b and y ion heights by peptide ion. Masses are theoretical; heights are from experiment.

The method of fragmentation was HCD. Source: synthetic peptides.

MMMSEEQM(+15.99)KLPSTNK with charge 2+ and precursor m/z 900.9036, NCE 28
m=147.113 h=5 (y1)
m=261.156 h=10 (y2)
m=263.088 h=26 (b2)
m=362.203 h=9 (y3)
m=394.129 h=6 (b3)
m=449.235 h=5 (y4)
m=546.288 h=100 (y5)
m=596.306 h=6 (y10 2+)
m=659.372 h=20 (y6)
m=704.343 h=7 (y12 2+)
m=769.863 h=36 (y13 2+)
m=787.467 h=8 (y7)
m=835.383 h=11 (y14 2+)
m=867.305 h=7 (b7)
m=934.503 h=10 (y8)
m=1014.340 h=6 (b8)
m=1062.561 h=8 (y9)
m=1142.435 h=15 (b9)
m=1255.519 h=57 (b10)
m=1320.646 h=7 (y11)
m=1407.678 h=9 (y12)
m=1538.719 h=8 (y13)

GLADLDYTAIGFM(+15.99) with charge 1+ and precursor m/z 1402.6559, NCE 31
m=166.053 h=99 (y1)
m=171.113 h=19 (b2)
m=242.150 h=29 (b3)
m=313.122 h=60 (y2)
m=357.177 h=74 (b4)
m=370.143 h=79 (y3)
m=470.261 h=41 (b5)
m=483.227 h=100 (y4)
m=554.264 h=27 (y5)
m=585.288 h=64 (b6)
m=748.351 h=39 (b7)
m=849.399 h=47 (b8)
m=920.436 h=75 (b9)

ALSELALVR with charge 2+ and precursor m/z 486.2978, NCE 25
m=175.119 h=5 (y1)
m=185.128 h=43 (b2)
m=272.160 h=8 (b3)
m=274.187 h=6 (y2)
m=286.200 h=1 (y5 2+)
m=387.271 h=12 (y3)
m=394.237 h=7 (y7 2+)
m=401.203 h=7 (b4)
m=450.779 h=4 (y8 2+)
m=458.309 h=35 (y4)
m=514.287 h=3 (b5)
m=571.393 h=32 (y5)
m=585.324 h=2 (b6)
m=700.435 h=15 (y6)
m=787.467 h=100 (y7)

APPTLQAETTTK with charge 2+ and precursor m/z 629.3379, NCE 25
m=169.097 h=35 (b2)
m=248.160 h=1 (y2)
m=266.150 h=2 (b3)
m=367.198 h=3 (b4)
m=450.256 h=3 (y4)
m=480.282 h=5 (b5)
m=545.293 h=34 (y10 2+)
m=579.298 h=2 (y5)
m=593.819 h=93 (y11 2+)
m=608.340 h=4 (b6)
m=650.336 h=6 (y6)
m=778.394 h=11 (y7)
m=808.420 h=2 (b8)
m=891.478 h=7 (y8)
m=992.526 h=7 (y9)
m=1089.579 h=100 (y10)

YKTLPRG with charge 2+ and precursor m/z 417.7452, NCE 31
m=292.166 h=6 (b2)
m=329.193 h=11 (y3)
m=336.214 h=7 (y6 2+)
m=393.213 h=2 (b3)
m=442.277 h=15 (y4)
m=543.325 h=100 (y5)
m=671.420 h=11 (y6)

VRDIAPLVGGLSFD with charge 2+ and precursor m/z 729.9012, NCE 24
m=256.177 h=3 (b2)
m=281.113 h=57 (y2)
m=368.145 h=39 (y3)
m=371.204 h=2 (b3)
m=383.235 h=2 (b7 2+)
m=432.769 h=9 (b8 2+)
m=461.279 h=11 (b9 2+)
m=481.229 h=6 (y4)
m=484.288 h=14 (b4)
m=489.790 h=35 (b10 2+)
m=538.251 h=6 (y5)
m=546.332 h=25 (b11 2+)
m=555.325 h=82 (b5)
m=589.848 h=41 (b12 2+)
m=595.272 h=49 (y6)
m=652.378 h=3 (b6)
m=663.382 h=8 (b13 2+)
m=694.341 h=15 (y7)
m=765.462 h=30 (b7)
m=807.425 h=2 (y8)
m=864.530 h=100 (b8)
m=904.477 h=45 (y9)
m=921.552 h=17 (b9)
m=975.515 h=7 (y10)
m=978.573 h=33 (b10)
m=1091.657 h=47 (b11)
m=1178.689 h=36 (b12)

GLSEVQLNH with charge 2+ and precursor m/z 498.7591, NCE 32
m=156.077 h=84 (y1)
m=171.113 h=88 (b2)
m=256.135 h=3 (y4 2+)
m=258.145 h=28 (b3)
m=270.120 h=100 (y2)
m=305.669 h=16 (y5 2+)
m=383.204 h=71 (y3)
m=387.187 h=9 (b4)
m=413.706 h=3 (y7 2+)
m=486.256 h=3 (b5)
m=511.262 h=46 (y4)
m=610.331 h=75 (y5)
m=739.373 h=18 (y6)
m=826.405 h=69 (y7)

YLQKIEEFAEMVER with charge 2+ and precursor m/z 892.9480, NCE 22
m=175.119 h=12 (y1)
m=277.155 h=14 (b2)
m=304.162 h=11 (y2)
m=403.230 h=10 (y3)
m=405.213 h=42 (b3)
m=533.308 h=29 (b4)
m=534.270 h=20 (y4)
m=646.392 h=57 (b5)
m=663.313 h=16 (y5)
m=690.845 h=28 (y11 2+)
m=734.350 h=18 (y6)
m=754.874 h=76 (y12 2+)
m=775.435 h=26 (b6)
m=811.416 h=14 (y13 2+)
m=881.419 h=29 (y7)
m=1010.461 h=29 (y8)
m=1122.583 h=11 (b9)
m=1139.504 h=100 (y9)
m=1252.588 h=67 (y10)
m=1508.741 h=13 (y12)
m=1610.777 h=8 (b13)

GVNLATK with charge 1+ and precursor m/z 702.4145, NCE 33
m=147.113 h=9 (y1)
m=157.097 h=11 (b2)
m=248.160 h=29 (y2)
m=271.140 h=100 (b3)
m=319.198 h=39 (y3)
m=384.224 h=34 (b4)
m=432.282 h=18 (y4)
m=455.261 h=19 (b5)
m=546.325 h=19 (y5)
m=556.309 h=10 (b6)
m=645.393 h=1 (y6)

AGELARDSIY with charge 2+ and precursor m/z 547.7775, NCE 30
m=129.066 h=17 (b2)
m=182.081 h=100 (y1)
m=258.108 h=31 (b3)
m=295.165 h=7 (y2)
m=371.193 h=6 (b4)
m=400.698 h=12 (b8 2+)
m=419.227 h=1 (y7 2+)
m=442.230 h=1 (b5)
m=598.331 h=6 (b6)
m=653.325 h=11 (y5)
m=713.358 h=5 (b7)
m=724.362 h=40 (y6)
m=800.390 h=59 (b8)
m=837.446 h=30 (y7)
m=913.474 h=71 (b9)
m=966.489 h=6 (y8)
m=1023.511 h=7 (y9)